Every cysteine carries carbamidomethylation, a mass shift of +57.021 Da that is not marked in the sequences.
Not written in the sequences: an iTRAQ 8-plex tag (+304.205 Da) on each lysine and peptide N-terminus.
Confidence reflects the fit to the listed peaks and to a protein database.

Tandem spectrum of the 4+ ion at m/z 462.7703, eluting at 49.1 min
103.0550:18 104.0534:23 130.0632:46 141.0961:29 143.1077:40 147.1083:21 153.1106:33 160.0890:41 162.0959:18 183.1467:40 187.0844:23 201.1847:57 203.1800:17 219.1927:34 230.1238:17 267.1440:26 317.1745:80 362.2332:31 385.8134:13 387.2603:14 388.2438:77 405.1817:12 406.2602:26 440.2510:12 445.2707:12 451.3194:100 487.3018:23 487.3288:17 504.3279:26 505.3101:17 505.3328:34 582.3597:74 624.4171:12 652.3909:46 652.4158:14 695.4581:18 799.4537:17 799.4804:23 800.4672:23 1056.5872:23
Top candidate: TVFFWAPIMK (99%)
PTMs: only the fixed ones | Monoisotopic mass: 1847.0629 Da | Share of listed intensity explained: 34% | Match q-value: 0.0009 | Organism: Mus musculus | Order not shown by the fragments: W5-A6, P7-I8
Fragment assignments: imm M = 104.0534; y4-17^2+ = 388.2438; b1 = 406.2602; y1 = 451.3194; b2 = 505.3328; y2 = 582.3597; b3 = 652.3909; b4 = 799.4537; b6 = 1056.5872

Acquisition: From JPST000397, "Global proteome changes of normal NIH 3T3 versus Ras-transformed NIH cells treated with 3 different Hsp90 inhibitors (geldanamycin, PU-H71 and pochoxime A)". The sample under study is from Mus musculus. Experimental condition: material: cultured fibroblast cells; time: 24 h treatment; medium: DMEM with 10% fetal bovine serum; mixed in run: normal NIH-3T3 and Ras-transformed NIH-3T3 cells treated with vehicle (DMSO), geldanamycin, PU-H71 or pochoxime A. The proteins had been digested by trypsin. Data acquired on TripleTOF 5600.